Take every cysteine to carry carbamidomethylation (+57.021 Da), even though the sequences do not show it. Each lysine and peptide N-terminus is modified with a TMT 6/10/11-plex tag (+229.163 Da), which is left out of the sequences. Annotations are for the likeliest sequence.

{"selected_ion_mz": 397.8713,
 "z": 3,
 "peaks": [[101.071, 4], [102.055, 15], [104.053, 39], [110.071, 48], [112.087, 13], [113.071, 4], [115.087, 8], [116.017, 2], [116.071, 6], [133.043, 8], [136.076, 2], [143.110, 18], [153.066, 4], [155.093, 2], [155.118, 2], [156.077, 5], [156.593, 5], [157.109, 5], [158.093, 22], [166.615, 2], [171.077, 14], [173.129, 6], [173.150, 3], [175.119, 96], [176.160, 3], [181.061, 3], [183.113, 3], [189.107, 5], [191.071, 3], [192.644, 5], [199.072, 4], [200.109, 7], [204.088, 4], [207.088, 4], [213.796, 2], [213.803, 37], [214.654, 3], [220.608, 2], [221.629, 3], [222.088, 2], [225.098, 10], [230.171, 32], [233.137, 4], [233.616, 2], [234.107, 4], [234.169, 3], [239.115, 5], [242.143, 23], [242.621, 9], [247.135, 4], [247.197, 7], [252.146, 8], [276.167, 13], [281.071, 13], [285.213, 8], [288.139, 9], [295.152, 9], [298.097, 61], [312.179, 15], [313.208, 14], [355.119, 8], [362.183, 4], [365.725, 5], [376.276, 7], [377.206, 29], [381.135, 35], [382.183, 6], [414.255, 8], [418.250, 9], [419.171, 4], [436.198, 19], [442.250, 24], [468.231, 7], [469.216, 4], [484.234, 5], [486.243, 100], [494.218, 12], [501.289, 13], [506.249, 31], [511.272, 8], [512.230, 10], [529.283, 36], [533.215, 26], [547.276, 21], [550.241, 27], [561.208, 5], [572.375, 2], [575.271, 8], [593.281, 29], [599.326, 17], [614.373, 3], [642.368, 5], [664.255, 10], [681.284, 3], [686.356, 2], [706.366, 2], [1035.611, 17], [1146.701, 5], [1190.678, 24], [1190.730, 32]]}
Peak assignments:
y4	486.243
y1	175.119
Imm-H	110.071
Imm-M	104.053
b3-CH4SO	529.283
cleaved tag	230.171
b2	506.249
b1	377.206
b3	593.281
b2-CH4SO	442.250
y1-NH3	158.093
y5	599.326
Imm-E	102.055
y2	312.179
Imm-R-NH3	112.087
y2-NH3	295.152
b3-H2O	575.271
y4-H2O	468.231
y3^2	200.109
y3-NH3	382.183
y2^2	156.593
y1-H2O	157.109
b4-CH4SO	642.368
y4-NH3	469.216
y6	686.356
b4	706.366
Potential peptides:
  M[Oxidation]ESLSSHR (very strong)
Modified residues: oxidation on M1 | Molecular formula: C45[13C]4H83N14[15N]O17S | Theoretical neutral mass: 1190.5917 Da | Precursor mass error: +0.3 ppm | Explained intensity: 47% | Cleavages seen: 7 of 7 | Protein: TP53-binding protein 1 (TP53BP1, Q12888) | Species: Homo sapiens

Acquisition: Sample source (organism): Homo sapiens. The sample: material: esophageal biopsy; multiplexed: Barrett's esophagus, paired adjacent normal and non-Barrett's control biopsies. The proteins underwent trypsin digestion. The spectra were recorded on Q Exactive HF-X. Where isotope peaks gave a fragment's charge, it was converted to its singly charged m/z.